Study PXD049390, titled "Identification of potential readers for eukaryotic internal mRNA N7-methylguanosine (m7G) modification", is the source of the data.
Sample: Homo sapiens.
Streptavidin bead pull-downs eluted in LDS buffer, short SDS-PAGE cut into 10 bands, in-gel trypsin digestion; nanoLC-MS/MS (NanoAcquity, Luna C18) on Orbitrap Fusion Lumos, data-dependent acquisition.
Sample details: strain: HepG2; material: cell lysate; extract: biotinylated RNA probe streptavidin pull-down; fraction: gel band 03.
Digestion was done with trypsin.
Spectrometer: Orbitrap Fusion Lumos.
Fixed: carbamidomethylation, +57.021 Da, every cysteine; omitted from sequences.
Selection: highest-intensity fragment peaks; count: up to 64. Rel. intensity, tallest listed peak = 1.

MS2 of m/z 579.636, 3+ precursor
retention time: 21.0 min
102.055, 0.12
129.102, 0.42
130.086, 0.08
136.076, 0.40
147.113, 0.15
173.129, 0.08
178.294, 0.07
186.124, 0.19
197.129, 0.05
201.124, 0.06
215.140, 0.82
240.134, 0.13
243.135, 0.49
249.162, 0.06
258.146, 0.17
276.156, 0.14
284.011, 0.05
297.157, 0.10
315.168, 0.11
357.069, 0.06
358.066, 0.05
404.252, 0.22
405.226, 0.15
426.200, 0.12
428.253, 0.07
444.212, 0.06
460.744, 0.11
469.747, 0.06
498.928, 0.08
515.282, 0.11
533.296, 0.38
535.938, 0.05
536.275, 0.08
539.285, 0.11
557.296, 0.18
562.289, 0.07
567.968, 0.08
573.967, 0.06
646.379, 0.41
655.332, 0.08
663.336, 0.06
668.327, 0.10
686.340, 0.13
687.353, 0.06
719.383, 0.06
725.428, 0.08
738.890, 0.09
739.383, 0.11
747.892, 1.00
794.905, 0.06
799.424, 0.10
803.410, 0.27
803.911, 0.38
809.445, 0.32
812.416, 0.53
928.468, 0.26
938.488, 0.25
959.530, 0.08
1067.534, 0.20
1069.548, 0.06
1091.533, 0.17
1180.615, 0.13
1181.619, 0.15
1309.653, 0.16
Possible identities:
- LEGKELEEYLEKEK	firm, 99%
PTMs: none
Formula: C77H125N17O28
Backbone bonds with an ion: 13 of 13
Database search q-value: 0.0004
Protein: Cleavage and polyadenylation specificity factor subunit 2 (CPSF2, Q9P2I0)
Position in protein: 387-400
Measured neutral mass: 1735.886 Da
Assigned peaks: 147.113 y1, 276.156 y2, 404.252 y3, 533.296 y4, 646.379 y5, 809.445 y6, 405.226 y6++, 938.488 y7, 469.747 y7++, 1067.534 y8, 1180.615 y9, 1309.653 y10, 655.332 y10++, 719.383 y11++, 747.892 y12++, 498.928 y12+++, 812.416 y13++, 243.135 b2, 428.253 b4, 557.296 b5, 799.424 b7, 928.468 b8, 1091.533 b9, 129.102 y1-H2O, 130.086 y1-NH3, 258.146 y2-H2O, 515.282 y4-H2O, 460.744 y7-H2O++, 738.890 y12-H2O++, 739.383 y12-NH3++, 803.410 y13-H2O++, 539.285 b5-H2O, 215.140 a2, 573.967 parent-NH3+++, 186.124 int(GK), 297.157 int(EGK-H2O), 315.168 int(EGK), 444.212 int(EGKE), 102.055 imm. E, 136.076 imm. Y, 803.911 y13-H2O++ 13C, 1181.619 y9 13C